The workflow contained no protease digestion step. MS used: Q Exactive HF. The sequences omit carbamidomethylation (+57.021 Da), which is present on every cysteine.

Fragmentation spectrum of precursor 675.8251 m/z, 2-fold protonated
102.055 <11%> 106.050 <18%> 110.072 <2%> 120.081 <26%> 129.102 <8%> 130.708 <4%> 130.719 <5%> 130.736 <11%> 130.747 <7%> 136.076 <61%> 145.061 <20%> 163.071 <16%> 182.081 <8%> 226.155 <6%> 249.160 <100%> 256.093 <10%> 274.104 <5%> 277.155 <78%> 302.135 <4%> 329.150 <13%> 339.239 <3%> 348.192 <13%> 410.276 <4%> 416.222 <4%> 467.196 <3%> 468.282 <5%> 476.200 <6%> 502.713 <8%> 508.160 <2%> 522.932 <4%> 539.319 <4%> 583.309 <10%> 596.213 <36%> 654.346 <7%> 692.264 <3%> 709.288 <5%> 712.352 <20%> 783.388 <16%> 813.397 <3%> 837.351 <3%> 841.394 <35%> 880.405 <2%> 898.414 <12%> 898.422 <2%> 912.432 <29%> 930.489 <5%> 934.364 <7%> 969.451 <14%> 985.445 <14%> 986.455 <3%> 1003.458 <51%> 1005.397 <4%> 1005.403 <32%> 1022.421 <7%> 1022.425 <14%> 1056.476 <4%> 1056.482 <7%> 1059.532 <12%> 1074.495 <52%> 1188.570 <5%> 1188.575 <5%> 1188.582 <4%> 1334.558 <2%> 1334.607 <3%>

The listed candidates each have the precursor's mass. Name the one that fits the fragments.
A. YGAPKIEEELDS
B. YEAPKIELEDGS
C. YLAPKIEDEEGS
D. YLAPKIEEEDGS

C
Matches (b and y ions) = 2 for A, 4 for B, 9 for C and 7 for D.

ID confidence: 99%
Fragment matches: immonium E = 102.055, y1+ = 106.050, immonium Y = 136.076, y2-H2O+ = 145.061, y2+ = 163.071, int PK = 226.155, a2+ = 249.160, y3-H2O+ = 274.104, b2+ = 277.155, int PKI = 339.239, b3+ = 348.192, int LAPK = 410.276, int PKIE = 468.282, int PKIED = 583.309, int PKIEDE = 712.352, b8+ = 930.489, y9-H2O+ = 985.445, y9-H2O+ 13C = 986.455, y9+ = 1003.458, y10-H2O+ = 1056.482, b9+ = 1059.532, y10+ = 1074.495, b10+ = 1188.575